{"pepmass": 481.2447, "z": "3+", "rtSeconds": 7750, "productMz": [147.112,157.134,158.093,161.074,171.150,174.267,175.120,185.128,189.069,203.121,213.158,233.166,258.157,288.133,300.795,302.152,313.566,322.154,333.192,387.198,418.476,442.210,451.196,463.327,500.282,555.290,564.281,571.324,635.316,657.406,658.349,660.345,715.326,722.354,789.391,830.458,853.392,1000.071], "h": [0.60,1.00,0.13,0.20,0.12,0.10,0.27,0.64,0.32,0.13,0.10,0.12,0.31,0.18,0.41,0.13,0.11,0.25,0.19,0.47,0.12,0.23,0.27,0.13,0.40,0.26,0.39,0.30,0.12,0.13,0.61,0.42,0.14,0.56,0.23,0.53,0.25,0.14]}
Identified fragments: a2 at 157.134 | b2 at 185.128 | y6-CH4SO at 658.349 | y6 at 722.354 | y3-CH4SO at 387.198 | y4-CH4SO at 500.282 | y4 at 564.281 | y2-CH4SO at 258.157 | b6-H2O at 571.324 | y1 at 175.120 | y3 at 451.196 | y7 at 853.392 | y2 at 322.154 | b8-H2O at 789.391 | y1-NH3 at 158.093 | y5 at 635.316 | internal LV at 213.158
Proposed sequence: ALVGTFMSALEM(ox)R
Estimated confidence: 0.99
Theoretical neutral mass: 1440.7105 Da; Matched intensity: 57%; Source protein: Triokinase/FMN cyclase (Tkfc, Q4KLZ6); Order not shown by the fragments: A1-L2, V3-F6

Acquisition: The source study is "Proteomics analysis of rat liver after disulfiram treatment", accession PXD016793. Taxonomy: Rattus norvegicus. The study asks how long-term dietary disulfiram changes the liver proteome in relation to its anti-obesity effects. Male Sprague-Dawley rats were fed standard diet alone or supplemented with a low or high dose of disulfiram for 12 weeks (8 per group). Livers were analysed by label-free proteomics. Conditions of this sample: strain: Sprague-Dawley; material: liver; treatment: disulfiram; dose: 100 mg/kg body weight; medium: standard diet; time: 12 weeks. Proteins were subjected to digestion with trypsin. The instrument in this experiment was Q Exactive; ions were fragmented by HCD.